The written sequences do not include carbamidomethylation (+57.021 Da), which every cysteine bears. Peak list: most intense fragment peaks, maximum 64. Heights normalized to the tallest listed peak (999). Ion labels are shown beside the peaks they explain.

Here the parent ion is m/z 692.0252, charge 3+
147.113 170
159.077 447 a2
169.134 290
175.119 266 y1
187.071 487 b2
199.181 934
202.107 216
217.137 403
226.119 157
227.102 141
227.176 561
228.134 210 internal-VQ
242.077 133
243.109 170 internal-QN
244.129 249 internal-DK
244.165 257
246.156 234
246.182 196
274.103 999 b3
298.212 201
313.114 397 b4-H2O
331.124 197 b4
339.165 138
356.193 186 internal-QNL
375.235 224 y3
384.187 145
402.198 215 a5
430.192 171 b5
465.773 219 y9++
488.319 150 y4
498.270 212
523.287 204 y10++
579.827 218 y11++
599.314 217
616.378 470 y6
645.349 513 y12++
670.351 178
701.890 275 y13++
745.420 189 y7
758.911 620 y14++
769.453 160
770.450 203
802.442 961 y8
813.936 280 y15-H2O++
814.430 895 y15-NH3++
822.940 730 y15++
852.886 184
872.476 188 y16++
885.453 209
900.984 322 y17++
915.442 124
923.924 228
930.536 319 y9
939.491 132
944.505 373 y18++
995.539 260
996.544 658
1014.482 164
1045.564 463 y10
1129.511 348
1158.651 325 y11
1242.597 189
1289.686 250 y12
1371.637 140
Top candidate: ADSGVQNLMLDKGEGAITVR (0.99)
PTMs: none
Chemical formula: C86H148N26O31S
Precursor mass error: +0.6 ppm
Backbone bonds with an ion: 16 of 19
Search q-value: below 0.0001
Organism: Ectocarpus siliculosus
Measured neutral mass: 2073.054 Da

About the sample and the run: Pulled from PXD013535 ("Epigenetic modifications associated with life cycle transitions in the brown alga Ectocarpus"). Sample species: Ectocarpus siliculosus. The sample: strain: Ec32; material: histones from isolated nuclei; extract: acid-extracted histones, SDS-PAGE gel band, protease digest. Protease: trypsin. Run on Q Exactive HF-X, fragmented with HCD.